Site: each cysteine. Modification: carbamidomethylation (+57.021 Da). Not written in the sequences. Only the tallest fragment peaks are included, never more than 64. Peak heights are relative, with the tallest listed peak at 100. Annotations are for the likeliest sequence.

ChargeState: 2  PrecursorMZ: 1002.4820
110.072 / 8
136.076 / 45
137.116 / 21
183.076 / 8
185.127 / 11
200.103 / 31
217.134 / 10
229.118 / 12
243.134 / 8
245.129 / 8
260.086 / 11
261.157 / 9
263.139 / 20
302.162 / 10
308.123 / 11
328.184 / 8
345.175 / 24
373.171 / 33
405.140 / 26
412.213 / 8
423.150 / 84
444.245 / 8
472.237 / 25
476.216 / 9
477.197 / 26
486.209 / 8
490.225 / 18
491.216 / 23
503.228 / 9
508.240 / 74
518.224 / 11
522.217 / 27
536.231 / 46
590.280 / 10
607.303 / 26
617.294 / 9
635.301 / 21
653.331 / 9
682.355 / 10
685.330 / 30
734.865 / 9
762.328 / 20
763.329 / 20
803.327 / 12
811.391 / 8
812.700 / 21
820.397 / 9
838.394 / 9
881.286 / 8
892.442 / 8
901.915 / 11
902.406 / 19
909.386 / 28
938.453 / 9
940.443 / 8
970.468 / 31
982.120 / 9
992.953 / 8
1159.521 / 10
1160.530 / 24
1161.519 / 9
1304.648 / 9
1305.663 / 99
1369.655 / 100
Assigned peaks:
- 302.162: y2 +M[Oxidation]K[Label:13C(6)15N(2)]
- 803.327: y6
- 902.406: y7 +V
- 1369.655: y11
- 685.330: y11++
- 734.865: y12++ +V
- 892.442: y15++ +SDI
- 308.123: b3 +YGS
- 423.150: b4 +D
- 536.231: b5 +I
- 635.301: b6 +V
- 137.116: y1-H2O
- 838.394: y7-CH4SO
- 1305.663: y11-CH4SO
- 653.331: y11-CH4SO++
- 405.140: b4-H2O
- 518.224: b5-H2O
- 617.294: b6-H2O
- 508.240: a5
- 607.303: a6
- 260.086: int GSD
- 328.184: int DIV
- 373.171: int GSDI
- 136.076: immonium Y
Interpretation: YGSDIVPFSK[Label:13C(6)15N(2)]VDEEQM[Oxidation]K[Label:13C(6)15N(2)] [near certain, 99%]
Modifications: a heavy SILAC label on K10, oxidation on M16 and a heavy SILAC label on K17
Elemental formula: C75[13C]12H134N16[15N]4O31S
Precursor mass error: -1.7 ppm
Backbone bonds with an ion: 8 of 16
Taxon: Homo sapiens
Precursor neutral mass: 2002.949 Da

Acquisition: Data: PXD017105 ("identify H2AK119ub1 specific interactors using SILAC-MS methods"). The biological material was derived from Homo sapiens. SILAC-labelled 293T nuclear extract; pull-down with biotinylated H2A or H2AK119ub1 mononucleosomes on streptavidin beads; light and heavy eluates combined, in-gel digested; nano-LC-MS/MS on Easy nLC 1000 with Q Exactive. Sample details: strain: HEK293T; material: nuclear extract pull-down; extract: mononucleosome pull-down, in-gel digest; bait: H2AK119ub1 mononucleosome and unmodified H2A mononucleosome mixed. The proteins were cleaved with trypsin. Acquisition details: instrument Q Exactive, fragmentation HCD.